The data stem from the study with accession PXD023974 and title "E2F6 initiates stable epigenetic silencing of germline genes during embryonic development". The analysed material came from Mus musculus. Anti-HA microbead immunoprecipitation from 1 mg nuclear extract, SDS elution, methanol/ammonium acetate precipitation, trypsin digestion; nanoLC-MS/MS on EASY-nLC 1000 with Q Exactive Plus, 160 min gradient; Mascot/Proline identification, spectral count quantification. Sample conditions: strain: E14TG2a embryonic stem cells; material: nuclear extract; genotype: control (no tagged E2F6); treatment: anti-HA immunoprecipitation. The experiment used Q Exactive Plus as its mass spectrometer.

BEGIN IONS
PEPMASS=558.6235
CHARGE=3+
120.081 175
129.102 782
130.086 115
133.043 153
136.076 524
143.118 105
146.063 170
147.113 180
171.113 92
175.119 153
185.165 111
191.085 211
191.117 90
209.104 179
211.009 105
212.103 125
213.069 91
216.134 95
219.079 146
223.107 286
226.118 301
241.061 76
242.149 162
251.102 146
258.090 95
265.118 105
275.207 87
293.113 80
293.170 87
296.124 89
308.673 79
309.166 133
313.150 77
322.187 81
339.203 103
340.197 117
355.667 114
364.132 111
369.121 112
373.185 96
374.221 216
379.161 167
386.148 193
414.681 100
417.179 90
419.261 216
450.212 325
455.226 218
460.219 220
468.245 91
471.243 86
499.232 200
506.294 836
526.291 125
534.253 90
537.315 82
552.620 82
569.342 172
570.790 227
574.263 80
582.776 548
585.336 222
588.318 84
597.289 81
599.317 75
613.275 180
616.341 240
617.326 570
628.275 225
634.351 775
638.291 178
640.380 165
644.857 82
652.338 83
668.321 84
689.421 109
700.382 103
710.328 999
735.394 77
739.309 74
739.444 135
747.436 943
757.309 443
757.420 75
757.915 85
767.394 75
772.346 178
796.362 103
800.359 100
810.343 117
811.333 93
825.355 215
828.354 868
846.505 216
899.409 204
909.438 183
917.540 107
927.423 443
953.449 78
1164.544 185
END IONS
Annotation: y1 = 147.113; y2 = 275.207; y4 = 419.261; y5 = 506.294; y6 = 634.351; y7 = 747.436; y7^2+ = 374.221; y8 = 846.505; y9 = 917.540; y11^2+ = 588.318; y12^2+ = 644.857; y14^2+ = 757.420; b2 = 258.090; b3 = 386.148; b4 = 499.232; b5 = 628.275; b7 = 828.354; b8 = 927.423; y1-H2O = 129.102; y1-NH3 = 130.086; y6-H2O = 616.341; y6-NH3 = 617.326; y6-H2O^2+ = 308.673; y6-NH3^2+ = 309.166; b3-NH3 = 369.121; b6-H2O = 739.309; b7-H2O = 810.343; b7-NH3 = 811.333; a1 = 133.043; a4 = 471.243; a7 = 800.359; p-H2O^3+ = 552.620; internal AV-CO = 143.118; internal AV = 171.113; internal SK = 216.134; internal PQ = 226.118; internal QI = 242.149; internal PQI = 339.203; internal PQIE = 468.245; internal PQIEE = 597.289; internal PQIEEA = 668.321; y14^2+ iso1 = 757.915
Rank 1: C(cam)PQIEEAVIQSGSKK, probability 99%
Mods: carbamidomethylation on C1 | Backbone bonds with an ion: 13 of 14 | Taxon: Mus musculus | Observed mass: 1672.849 Da | Residues whose order the peaks leave open: G12-S13